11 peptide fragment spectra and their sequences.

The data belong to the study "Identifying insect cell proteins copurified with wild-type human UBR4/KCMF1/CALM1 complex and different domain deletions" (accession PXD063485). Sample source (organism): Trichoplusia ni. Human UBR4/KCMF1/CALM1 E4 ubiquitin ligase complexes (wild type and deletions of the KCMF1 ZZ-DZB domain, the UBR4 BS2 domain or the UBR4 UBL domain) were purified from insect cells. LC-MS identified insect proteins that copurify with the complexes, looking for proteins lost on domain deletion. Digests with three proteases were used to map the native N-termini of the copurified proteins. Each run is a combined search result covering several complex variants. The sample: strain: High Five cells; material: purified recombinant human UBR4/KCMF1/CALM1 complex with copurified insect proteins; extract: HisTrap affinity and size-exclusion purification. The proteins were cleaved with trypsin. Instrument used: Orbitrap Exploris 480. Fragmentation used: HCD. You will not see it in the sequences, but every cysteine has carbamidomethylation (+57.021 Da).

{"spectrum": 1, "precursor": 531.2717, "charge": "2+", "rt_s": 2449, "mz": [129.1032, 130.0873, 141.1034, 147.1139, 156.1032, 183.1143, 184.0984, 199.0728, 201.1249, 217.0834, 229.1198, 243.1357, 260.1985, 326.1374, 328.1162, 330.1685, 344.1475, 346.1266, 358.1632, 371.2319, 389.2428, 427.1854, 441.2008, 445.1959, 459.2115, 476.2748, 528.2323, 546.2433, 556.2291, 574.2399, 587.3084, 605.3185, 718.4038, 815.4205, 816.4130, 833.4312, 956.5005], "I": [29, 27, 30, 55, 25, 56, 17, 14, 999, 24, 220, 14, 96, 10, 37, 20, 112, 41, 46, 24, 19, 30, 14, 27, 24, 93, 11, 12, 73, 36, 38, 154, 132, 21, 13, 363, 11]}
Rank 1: DLDIESEIK
Estimated probability: 0.99
PTMs: none | Backbone bonds with an ion: 7 of 8 | From protein: Kinesin-like protein KIF20B isoform X1 (LOC113499871, A0A7E5W7P1) | Residues: 945-953
Explained peaks: y1-H2O at 129.10, y1-NH3 at 130.09, y1 at 147.11, int(ES-H2O) at 199.07, a2 at 201.12, int(ES) at 217.08, b2 at 229.12, int(IE) at 243.14, y2 at 260.20, b3-H2O at 326.14, int(ESE-H2O) at 328.12, int(IES) at 330.17, b3 at 344.15, int(ESE) at 346.13, int(DIE) at 358.16, y3-H2O at 371.23, y3 at 389.24, int(DIES) at 445.20, int(IESE) at 459.21, y4 at 476.27, y5-H2O at 587.31, y5 at 605.32, y6 at 718.40, y7-H2O at 815.42, y7 at 833.43

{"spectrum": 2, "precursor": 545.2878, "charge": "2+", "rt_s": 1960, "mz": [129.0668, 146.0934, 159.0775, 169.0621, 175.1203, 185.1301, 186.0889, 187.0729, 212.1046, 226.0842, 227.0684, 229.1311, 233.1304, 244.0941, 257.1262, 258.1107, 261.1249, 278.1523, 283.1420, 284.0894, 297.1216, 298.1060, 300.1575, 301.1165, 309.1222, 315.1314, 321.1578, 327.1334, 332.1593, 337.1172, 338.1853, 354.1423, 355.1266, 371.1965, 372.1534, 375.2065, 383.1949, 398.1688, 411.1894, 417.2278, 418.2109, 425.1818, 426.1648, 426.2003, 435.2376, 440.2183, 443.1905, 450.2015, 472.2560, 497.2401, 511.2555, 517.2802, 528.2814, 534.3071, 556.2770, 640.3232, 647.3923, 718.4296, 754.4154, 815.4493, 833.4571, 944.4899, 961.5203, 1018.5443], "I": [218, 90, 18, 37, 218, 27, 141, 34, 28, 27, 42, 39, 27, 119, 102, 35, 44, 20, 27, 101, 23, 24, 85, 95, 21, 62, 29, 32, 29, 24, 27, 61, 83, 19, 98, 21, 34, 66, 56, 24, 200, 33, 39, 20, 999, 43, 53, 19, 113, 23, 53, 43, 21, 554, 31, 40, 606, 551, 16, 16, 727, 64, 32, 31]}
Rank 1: AGQDALVPYR
Estimated probability: 0.99
PTMs: none | Backbone bonds with an ion: 9 of 9 | From protein: Kinesin-like protein KIF20B isoform X1 (LOC113499871, A0A7E5W7P1) | Residues: 390-399
Explained peaks: b2 at 129.07, int(DA-CO) at 159.08, y1 at 175.12, int(AL) at 185.13, int(GQ) at 186.09, int(DA) at 187.07, a3 at 229.13, int(PY-CO) at 233.13, int(QD) at 244.09, b3 at 257.13, int(PY) at 261.12, int(DAL) at 300.16, int(GQD) at 301.12, int(QDA) at 315.13, y2-NH3 at 321.16, y2 at 338.19, b4-H2O at 354.14, b4-NH3 at 355.13, b4 at 372.15, y7 2+ at 417.23, y3-NH3 at 418.21, b5-H2O at 425.18, b5-NH3 at 426.16, y3 at 435.24, b5 at 443.19, y8-H2O 2+ at 472.26, y4-NH3 at 517.28, a6 at 528.28, y4 at 534.31, b6 at 556.28, y5 at 647.39, y6 at 718.43, y7-H2O at 815.45, y7 at 833.46, y8-NH3 at 944.49, y8 at 961.52, y9 at 1018.54

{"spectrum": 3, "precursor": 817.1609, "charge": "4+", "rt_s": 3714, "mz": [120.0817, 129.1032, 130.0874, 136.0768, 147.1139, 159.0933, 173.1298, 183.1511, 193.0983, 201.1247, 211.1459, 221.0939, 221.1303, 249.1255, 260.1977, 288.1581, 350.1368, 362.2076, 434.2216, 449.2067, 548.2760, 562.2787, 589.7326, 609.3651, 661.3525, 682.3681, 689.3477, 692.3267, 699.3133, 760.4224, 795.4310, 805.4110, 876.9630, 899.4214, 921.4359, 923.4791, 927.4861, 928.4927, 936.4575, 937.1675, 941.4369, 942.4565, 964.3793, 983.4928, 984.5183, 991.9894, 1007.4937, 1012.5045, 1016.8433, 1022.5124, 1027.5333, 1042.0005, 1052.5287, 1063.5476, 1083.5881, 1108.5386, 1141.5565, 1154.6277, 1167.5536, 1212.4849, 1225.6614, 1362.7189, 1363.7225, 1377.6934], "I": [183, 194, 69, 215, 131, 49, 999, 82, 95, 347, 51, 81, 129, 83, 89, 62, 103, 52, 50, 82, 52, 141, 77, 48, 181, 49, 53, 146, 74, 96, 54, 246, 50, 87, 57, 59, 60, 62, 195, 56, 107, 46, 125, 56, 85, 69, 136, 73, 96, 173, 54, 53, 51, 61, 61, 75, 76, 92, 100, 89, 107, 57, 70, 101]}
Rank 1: TVSPDRNELEAAETYLNHAAVNNFTTFIK
Estimated probability: 0.99
PTMs: none | Backbone bonds with an ion: 17 of 28 | From protein: Importin subunit beta-1 (LOC113493477, A0A7E5VG59) | Residues: 16-44
Explained peaks: imm(F) at 120.08, y1-H2O at 129.10, y1-NH3 at 130.09, imm(Y) at 136.08, y1 at 147.11, a2 at 173.13, b2 at 201.12, int(FT-CO) at 221.13, int(FT) at 249.13, y2 at 260.20, b3 at 288.16, int(TFI) at 362.21, b10-H2O 2+ at 562.28, y5 at 609.37, y14 2+ at 795.43, y15 2+ at 876.96, b8 at 899.42, y16 2+ at 927.49, y17-NH3 2+ at 983.49, y8 at 984.52, b9 at 1012.50, y27 3+ at 1022.51, y18 2+ at 1027.53, y9 at 1083.59, b10 at 1141.56, y10 at 1154.63, y11 at 1225.66, y12 at 1362.72, y12 isotope at 1363.72

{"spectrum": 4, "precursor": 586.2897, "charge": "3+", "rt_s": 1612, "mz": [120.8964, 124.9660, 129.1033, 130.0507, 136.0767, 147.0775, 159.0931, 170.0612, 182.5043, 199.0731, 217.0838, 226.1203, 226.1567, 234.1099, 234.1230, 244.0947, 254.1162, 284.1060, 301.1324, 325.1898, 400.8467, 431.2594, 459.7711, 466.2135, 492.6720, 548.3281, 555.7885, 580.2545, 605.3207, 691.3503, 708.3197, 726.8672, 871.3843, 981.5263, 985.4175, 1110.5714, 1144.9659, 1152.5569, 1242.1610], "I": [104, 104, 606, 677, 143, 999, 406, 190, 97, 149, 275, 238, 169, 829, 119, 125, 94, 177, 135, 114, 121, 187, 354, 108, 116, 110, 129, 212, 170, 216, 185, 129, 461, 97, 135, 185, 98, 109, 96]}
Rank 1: GDKPKPQVMEVDGAASQ
Estimated probability: 0.90
PTMs: none | Backbone bonds with an ion: 7 of 16 | From protein: BAG domain-containing protein Samui isoform X1 (LOC113494748, A0A7E5VL35) | Residues: 645-661
Explained peaks: y1-NH3 at 130.05, y1 at 147.08, y2-NH3 at 217.08, int(PQ) at 226.12, int(KP) at 226.16, y2 at 234.11, int(DGA) at 244.09, int(PQV) at 325.19, b10 2+ at 555.79, b11 2+ at 605.32, b13 2+ at 691.35, b14 2+ at 726.87, b9 at 981.53, b10 at 1110.57

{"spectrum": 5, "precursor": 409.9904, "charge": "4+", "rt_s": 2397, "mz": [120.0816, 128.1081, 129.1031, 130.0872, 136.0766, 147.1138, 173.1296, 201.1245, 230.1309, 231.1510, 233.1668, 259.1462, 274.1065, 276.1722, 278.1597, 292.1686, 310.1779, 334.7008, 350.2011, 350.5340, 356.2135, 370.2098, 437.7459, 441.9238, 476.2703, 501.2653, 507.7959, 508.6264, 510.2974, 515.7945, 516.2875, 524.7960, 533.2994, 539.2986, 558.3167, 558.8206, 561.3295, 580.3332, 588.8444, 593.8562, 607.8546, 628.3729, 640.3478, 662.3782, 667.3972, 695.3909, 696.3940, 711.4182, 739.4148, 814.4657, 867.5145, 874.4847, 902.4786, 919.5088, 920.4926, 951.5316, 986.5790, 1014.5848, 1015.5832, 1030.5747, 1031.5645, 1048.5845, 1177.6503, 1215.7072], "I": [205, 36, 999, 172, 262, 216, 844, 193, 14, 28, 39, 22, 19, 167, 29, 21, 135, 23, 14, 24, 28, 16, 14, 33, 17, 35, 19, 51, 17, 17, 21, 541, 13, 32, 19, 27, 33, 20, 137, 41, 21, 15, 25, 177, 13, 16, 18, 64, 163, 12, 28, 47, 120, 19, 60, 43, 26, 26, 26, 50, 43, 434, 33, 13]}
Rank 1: ISIFKPGLRDTVYK
Estimated probability: 0.99
PTMs: none | Backbone bonds with an ion: 9 of 13 | From protein: Single-stranded DNA-binding protein, mitochondrial (LOC113508427, A0A7E5X262) | Residues: 86-99
Explained peaks: imm(F) at 120.08, y1-H2O at 129.10, y1-NH3 at 130.09, imm(Y) at 136.08, y1 at 147.11, a2 at 173.13, b2 at 201.12, int(FK) at 276.17, y2-H2O at 292.17, y2 at 310.18, y9 3+ at 350.20, y11 3+ at 441.92, y8 2+ at 476.27, y13 3+ at 508.63, y4 at 510.30, y9-H2O 2+ at 515.79, y9-NH3 2+ at 516.29, y9 2+ at 524.80, int(PGLRD) at 539.30, y10-NH3 2+ at 580.33, y10 2+ at 588.84, int(PGLRDT) at 640.35, y11 2+ at 662.38, y8 at 951.53, y9-H2O at 1030.57, y9-NH3 at 1031.56, y9 at 1048.58

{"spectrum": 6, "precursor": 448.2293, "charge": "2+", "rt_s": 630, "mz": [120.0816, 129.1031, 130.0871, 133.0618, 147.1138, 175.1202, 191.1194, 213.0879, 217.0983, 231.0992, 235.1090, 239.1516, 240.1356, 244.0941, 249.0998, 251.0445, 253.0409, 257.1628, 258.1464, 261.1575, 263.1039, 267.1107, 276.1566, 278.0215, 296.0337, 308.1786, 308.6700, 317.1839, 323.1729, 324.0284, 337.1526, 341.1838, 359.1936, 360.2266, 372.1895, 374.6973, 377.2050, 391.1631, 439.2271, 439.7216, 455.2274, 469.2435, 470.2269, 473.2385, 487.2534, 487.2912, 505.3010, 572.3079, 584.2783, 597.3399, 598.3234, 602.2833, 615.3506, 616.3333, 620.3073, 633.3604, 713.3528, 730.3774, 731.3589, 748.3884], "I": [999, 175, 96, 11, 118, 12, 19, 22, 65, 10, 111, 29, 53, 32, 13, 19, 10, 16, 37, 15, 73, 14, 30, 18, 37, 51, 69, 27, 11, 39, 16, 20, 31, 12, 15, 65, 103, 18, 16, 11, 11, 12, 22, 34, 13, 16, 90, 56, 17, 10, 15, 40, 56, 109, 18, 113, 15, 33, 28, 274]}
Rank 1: FDQKTEK
Estimated probability: 0.99
PTMs: none | Backbone bonds with an ion: 6 of 6 | From protein: Uncharacterized protein LOC113496134 (LOC113496134, A0A7E5VRY9) | Residues: 871-877
Explained peaks: imm(F) at 120.08, y1-H2O at 129.10, y1-NH3 at 130.09, y1 at 147.11, int(TE-H2O) at 213.09, int(TE) at 231.10, a2 at 235.11, int(DQ) at 244.09, int(QK) at 257.16, y2-H2O at 258.15, b2 at 263.10, y2 at 276.16, y5-H2O 2+ at 308.18, y5-NH3 2+ at 308.67, y5 2+ at 317.18, y3-H2O at 359.19, int(DQK) at 372.19, y6 2+ at 374.70, y3 at 377.21, b3 at 391.16, parent-H2O 2+ at 439.23, parent-NH3 2+ at 439.72, int(DQKT) at 473.24, int(QKTE) at 487.25, y4-H2O at 487.29, y4 at 505.30, y5-H2O at 615.35, y5-NH3 at 616.33, b5 at 620.31, y5 at 633.36, y6-H2O at 730.38, y6-NH3 at 731.36, y6 at 748.39

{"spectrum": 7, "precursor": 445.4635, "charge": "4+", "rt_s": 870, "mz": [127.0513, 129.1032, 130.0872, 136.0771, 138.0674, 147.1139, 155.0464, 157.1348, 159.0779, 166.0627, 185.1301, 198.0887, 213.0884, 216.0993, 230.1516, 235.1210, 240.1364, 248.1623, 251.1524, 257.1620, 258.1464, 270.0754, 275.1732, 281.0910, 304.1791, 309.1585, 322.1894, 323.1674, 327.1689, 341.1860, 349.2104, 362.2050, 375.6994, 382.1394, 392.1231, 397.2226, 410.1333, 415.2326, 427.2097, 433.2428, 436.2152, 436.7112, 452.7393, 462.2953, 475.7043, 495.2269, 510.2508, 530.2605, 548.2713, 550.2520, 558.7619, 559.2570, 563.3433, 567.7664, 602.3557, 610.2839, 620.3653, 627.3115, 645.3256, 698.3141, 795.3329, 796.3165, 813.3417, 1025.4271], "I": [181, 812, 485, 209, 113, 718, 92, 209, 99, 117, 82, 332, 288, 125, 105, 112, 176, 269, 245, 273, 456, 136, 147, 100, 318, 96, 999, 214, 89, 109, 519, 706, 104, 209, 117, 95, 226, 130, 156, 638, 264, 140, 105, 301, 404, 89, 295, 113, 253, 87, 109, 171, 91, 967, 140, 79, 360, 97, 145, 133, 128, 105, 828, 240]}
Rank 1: ALHPDKNQDDPDASQK
Estimated probability: 0.99
PTMs: none | Backbone bonds with an ion: 10 of 15 | From protein: DnaJ homolog shv (LOC113493285, A0A7E5VFE9) | Residues: 51-66
Explained peaks: y1-H2O at 129.10, y1-NH3 at 130.09, y1 at 147.11, a2 at 157.13, int(AS) at 159.08, b2 at 185.13, int(SQ-H2O) at 198.09, int(PD) at 213.09, int(SQ) at 216.10, int(HP) at 235.12, int(LH) at 251.15, y2-H2O at 257.16, y2-NH3 at 258.15, y2 at 275.17, b3-H2O at 304.18, b3 at 322.19, y6 2+ at 323.17, int(PDK) at 341.19, y3 at 362.21, y4-H2O at 415.23, y4 at 433.24, b8 2+ at 452.74, b9 2+ at 510.25, y5-H2O at 530.26, y5 at 548.27, b10-H2O 2+ at 558.76, b10-NH3 2+ at 559.26, b10 2+ at 567.77, y6-H2O at 627.31, y6 at 645.33, int(PDKNQD) at 698.31

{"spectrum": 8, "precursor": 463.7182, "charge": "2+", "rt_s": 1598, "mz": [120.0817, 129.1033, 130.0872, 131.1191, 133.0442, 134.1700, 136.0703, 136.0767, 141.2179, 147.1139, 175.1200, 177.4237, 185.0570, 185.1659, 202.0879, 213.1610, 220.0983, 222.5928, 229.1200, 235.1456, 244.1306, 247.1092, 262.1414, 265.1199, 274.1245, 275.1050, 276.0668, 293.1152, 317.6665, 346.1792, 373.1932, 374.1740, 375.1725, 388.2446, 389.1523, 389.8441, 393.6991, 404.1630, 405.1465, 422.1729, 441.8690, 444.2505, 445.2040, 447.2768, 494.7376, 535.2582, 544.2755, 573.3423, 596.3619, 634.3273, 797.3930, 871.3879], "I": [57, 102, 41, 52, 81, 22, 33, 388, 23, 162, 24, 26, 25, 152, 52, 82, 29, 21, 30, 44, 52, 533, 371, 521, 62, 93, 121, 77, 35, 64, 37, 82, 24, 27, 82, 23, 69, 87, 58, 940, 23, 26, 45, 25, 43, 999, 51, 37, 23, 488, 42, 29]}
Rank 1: EYVLCDK
Estimated probability: 0.99
PTMs: only the fixed ones | Backbone bonds with an ion: 6 of 6 | From protein: Brahma-associated protein of 60 kDa isoform X1 (LOC113508807, A0A7E5X4V9) | Residues: 369-375
Explained peaks: y1-H2O at 129.10, y1-NH3 at 130.09, imm(C(cam)) at 133.04, imm(Y) at 136.08, y1 at 147.11, int(VL-CO) at 185.17, int(VL) at 213.16, y2-H2O at 244.13, y2 at 262.14, a2 at 265.12, int(LC) at 274.12, b2-H2O at 275.11, int(CD) at 276.07, b2 at 293.12, y5 2+ at 317.67, int(VLC) at 373.19, b3-H2O at 374.17, int(LCD) at 389.15, y3-H2O at 404.16, y3-NH3 at 405.15, y3 at 422.17, y4 at 535.26, y5 at 634.33, y6 at 797.39

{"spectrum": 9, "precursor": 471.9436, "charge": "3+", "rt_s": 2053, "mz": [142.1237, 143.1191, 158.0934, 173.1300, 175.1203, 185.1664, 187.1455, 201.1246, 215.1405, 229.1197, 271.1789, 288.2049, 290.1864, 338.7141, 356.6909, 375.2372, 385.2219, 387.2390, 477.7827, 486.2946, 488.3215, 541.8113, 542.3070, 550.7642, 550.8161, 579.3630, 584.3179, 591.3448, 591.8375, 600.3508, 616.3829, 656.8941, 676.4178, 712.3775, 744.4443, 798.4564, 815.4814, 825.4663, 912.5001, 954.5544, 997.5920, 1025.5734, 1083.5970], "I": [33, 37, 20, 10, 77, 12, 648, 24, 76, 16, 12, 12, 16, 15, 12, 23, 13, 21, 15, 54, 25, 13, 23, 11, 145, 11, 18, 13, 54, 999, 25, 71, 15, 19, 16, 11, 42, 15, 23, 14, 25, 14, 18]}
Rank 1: TIVERAQQLSIR
Estimated probability: 0.99
PTMs: none | Backbone bonds with an ion: 11 of 11 | From protein: 60S ribosomal protein L32 (LOC113505587, A0A7E5WVI9) | Residues: 109-120
Explained peaks: y1-NH3 at 158.09, int(LS-CO) at 173.13, y1 at 175.12, a2 at 187.15, int(LS) at 201.12, b2 at 215.14, int(VE) at 229.12, y2-NH3 at 271.18, y2 at 288.20, y3 at 375.24, int(VER) at 385.22, y8-NH3 2+ at 477.78, y8 2+ at 486.29, y4 at 488.32, y9-H2O 2+ at 541.81, y9-NH3 2+ at 542.31, y9 2+ at 550.82, y10-H2O 2+ at 591.34, y10-NH3 2+ at 591.84, y10 2+ at 600.35, y5 at 616.38, y11 2+ at 656.89, y6 at 744.44, b7 at 798.46, y7 at 815.48, y8-NH3 at 954.55, y9-NH3 at 1083.60

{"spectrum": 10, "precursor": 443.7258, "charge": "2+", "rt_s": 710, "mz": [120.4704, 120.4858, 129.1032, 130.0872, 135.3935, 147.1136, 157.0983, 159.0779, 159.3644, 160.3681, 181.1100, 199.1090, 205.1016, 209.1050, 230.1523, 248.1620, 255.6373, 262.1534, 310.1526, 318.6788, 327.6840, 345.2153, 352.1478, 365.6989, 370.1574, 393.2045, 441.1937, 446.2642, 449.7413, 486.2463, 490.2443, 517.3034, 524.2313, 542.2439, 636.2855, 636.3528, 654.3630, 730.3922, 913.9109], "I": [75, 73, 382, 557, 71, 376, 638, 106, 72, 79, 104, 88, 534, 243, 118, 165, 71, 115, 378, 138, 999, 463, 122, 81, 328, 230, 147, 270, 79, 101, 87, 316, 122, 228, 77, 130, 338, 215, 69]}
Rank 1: TMHATPTK
Estimated probability: 0.99
PTMs: none | Backbone bonds with an ion: 7 of 7 | From protein: Zinc finger protein Xfin-like (LOC113504581, A0A7E5WRG6) | Residues: 1532-1539
Explained peaks: y1-H2O at 129.10, y1-NH3 at 130.09, y1 at 147.11, int(HA-CO) at 181.11, int(TP) at 199.11, a2 at 205.10, int(HA) at 209.11, y2-H2O at 230.15, y2 at 248.16, int(HAT) at 310.15, y6-H2O 2+ at 318.68, y6 2+ at 327.68, y3 at 345.22, b3-H2O at 352.15, b3 at 370.16, y7 2+ at 393.20, b4 at 441.19, y4 at 446.26, y5 at 517.30, b5-H2O at 524.23, b5 at 542.24, y6-H2O at 636.35, y6 at 654.36

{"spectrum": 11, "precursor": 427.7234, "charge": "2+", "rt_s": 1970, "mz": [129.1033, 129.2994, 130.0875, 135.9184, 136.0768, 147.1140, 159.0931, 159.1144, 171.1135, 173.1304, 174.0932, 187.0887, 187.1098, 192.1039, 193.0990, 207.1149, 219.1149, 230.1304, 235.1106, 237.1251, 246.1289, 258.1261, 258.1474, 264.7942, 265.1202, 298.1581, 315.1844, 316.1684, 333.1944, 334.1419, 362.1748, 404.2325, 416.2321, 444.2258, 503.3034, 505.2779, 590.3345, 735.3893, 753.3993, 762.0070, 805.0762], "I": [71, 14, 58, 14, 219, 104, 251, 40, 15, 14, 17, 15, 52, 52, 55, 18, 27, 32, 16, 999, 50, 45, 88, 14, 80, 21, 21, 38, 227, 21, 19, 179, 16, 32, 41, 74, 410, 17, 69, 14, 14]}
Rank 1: TYSVAWK
Estimated probability: 0.99
PTMs: none | Backbone bonds with an ion: 6 of 6 | From protein: Sequestosome-1-like isoform X1 (LOC113496361, A0A7E5VT66) | Residues: 52-58
Explained peaks: y1-H2O at 129.10, y1-NH3 at 130.09, imm(Y) at 136.08, y1 at 147.11, imm(W) at 159.09, int(SV-CO) at 159.11, int(VA) at 171.11, int(SV) at 187.11, int(AW-CO) at 230.13, a2 at 237.13, int(AW) at 258.13, int(SVA) at 258.15, b2 at 265.12, y2-H2O at 315.18, y2-NH3 at 316.17, y2 at 333.19, b3-H2O at 334.14, y3 at 404.23, int(SVAW) at 444.23, y4 at 503.30, y5 at 590.33, y6-H2O at 735.39, y6 at 753.40